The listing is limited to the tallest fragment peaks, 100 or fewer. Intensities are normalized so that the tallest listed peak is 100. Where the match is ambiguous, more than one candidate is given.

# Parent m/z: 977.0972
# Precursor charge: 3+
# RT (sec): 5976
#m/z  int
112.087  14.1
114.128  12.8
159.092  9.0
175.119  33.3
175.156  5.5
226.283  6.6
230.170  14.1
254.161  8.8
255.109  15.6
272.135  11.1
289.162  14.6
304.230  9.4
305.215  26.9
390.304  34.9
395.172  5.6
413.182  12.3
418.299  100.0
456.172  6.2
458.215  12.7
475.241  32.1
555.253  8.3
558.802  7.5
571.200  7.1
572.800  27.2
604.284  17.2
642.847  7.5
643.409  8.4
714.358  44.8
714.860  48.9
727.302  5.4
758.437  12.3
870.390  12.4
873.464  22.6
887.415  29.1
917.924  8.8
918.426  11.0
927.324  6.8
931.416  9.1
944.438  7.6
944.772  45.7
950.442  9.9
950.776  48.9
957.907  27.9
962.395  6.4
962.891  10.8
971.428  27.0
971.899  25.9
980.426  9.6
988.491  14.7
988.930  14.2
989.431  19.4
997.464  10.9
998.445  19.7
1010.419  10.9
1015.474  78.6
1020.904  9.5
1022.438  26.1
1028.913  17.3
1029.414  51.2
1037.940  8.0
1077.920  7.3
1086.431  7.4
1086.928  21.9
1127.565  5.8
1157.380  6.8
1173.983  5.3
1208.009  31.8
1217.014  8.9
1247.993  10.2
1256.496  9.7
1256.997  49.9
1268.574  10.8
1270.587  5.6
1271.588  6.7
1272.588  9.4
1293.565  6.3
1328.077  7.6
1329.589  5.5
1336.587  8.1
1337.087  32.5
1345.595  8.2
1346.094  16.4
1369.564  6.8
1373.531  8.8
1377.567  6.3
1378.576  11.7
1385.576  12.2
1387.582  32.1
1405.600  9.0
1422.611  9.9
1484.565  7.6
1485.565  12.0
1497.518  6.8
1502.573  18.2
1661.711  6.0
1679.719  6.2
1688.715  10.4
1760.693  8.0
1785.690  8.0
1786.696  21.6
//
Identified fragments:
y1	175.12
y2	289.16
y3	475.24
y4	604.28
y6	887.42
y7	1015.47
y9	1373.53
y10	1502.57
y13	1785.69
y15(2+)	1028.91
y16(2+)	1086.43
y19(2+)	1256.50
b1	418.30
b3	643.41
b4	758.44
b5	873.46
b6	988.49
b7(2+)	572.80
b10(2+)	714.36
b13(2+)	957.91
y2-17	272.14
y3-17	458.22
y6-17	870.39
y7-18	997.46
y7-17	998.45
y10-18	1484.57
y14-18(2+)	962.40
y14-17(2+)	962.89
y16-17(2+)	1077.92
y19-17(2+)	1247.99
b7-17	1127.57
b19-17(2+)	1369.56
a1	390.30
precursor-98(3+)	944.44
precursor-17(3+)	971.43
int RP	254.16
int PWE-18	395.17
int PWE	413.18
int PQDD	456.17
int PQDDD	571.20
int PQDDDR	727.30
R-17 immonium	112.09
W immonium	159.09
tag ion	305.22
b10(2+)+i	714.86
y10-18+i	1485.57
Candidate peptides:
- (+304.21)-LPQDDDRPADEY(+79.97)DQPWEWNR, probability 0.99
Mods: a TMTpro tag on the N-terminus and phosphorylation on Y12
Elemental formula: C119[13C]7H179N32[15N]2O45P
Mass error: +0.7 ppm
Bonds covered: 14 of 19
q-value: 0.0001
Observed mass: 2928.270 Da
Order not shown by the fragments: P2-Q3, P8-D10, Y12-D13, P15-W16

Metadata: The sample comes from Homo sapiens. Recorded for this sample: material: cultured cancer cells; medium: RPMI-1640 with 10% FBS; extract: phosphotyrosine peptide immunoprecipitation then Fe-NTA enrichment. The peptides come from proteins digested with trypsin. Fragmentation was carried out by HCD, with Orbitrap Exploris 480 as the instrument.